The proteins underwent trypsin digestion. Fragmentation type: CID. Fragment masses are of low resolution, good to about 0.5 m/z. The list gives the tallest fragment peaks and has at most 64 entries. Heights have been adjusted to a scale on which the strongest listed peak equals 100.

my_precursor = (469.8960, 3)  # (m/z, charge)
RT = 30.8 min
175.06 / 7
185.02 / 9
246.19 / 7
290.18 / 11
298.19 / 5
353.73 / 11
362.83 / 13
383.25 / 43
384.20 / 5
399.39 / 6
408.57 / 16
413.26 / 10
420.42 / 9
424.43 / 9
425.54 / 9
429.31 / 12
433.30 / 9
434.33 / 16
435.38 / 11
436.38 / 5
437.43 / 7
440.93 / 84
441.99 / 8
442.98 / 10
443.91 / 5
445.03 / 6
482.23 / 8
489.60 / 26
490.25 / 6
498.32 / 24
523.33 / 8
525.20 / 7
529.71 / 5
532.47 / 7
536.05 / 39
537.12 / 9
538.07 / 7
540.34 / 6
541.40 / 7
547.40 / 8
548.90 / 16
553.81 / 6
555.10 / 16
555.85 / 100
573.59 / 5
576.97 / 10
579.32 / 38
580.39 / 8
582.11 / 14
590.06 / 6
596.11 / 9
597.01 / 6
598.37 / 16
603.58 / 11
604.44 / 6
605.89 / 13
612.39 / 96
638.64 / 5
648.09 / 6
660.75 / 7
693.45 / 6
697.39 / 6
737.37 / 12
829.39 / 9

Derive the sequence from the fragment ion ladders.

Since the precursor at m/z 469.8960 has charge 3+, its neutral mass is 1406.666 Da.

The y ladder begins at 19.018 (water plus a proton) and is read from the C-terminus:
y1 175.06: +156.04 = R
y2 246.19: +71.13 = A
y3 383.25: +137.06 = H
y4 482.23: +98.98 = V
y5 579.32: +97.09 = P
y6 693.45: +114.13 = N
What is left from the last y ion to MH+: 714.22 = a stretch that the mass alone does not identify

b ladder from the N-terminus, baseline proton = 1.007:
b2 185.02: +184.01 = a gap consistent with A + L/I, or P + S
b3 298.19: +113.17 = L/I
b4 413.26: +115.07 = D
b5 541.40: +128.14 = K/Q
b7 829.39: +287.99 = a gap consistent with C(+57.02) + K/Q

Joining the ladders at b 541.40 and y 693.45: 173.83 = a gap consistent with S + S

Partial sequence: [184.01]LD(K/Q)[173.83]NPVHAR. Leu and Ile weigh the same, so both are written L.

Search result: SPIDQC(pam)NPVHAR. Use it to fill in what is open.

- SP: calculated 184.085, observed 184.01
- C(pam): calculated 174.046, observed 173.83
Calculated mass 1406.672 Da; observed 1406.666 Da.

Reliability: fairly confident
Marked peaks:
555.85: y9(2+)
612.39: y10(2+)
440.93: y11(3+)
383.25: y3
579.32: y5
498.32: y8(2+)
434.33: y7(2+)
582.11: b10(2+)
290.18: y7(3+) or y5(2+)
413.26: b4
829.39: b7
185.02: b2
482.23: y4
580.39: y5+i
523.33: b5-H2O
175.06: y1
246.19: y2
541.40: b5
693.45: y6
298.19: b3
384.20: y3+i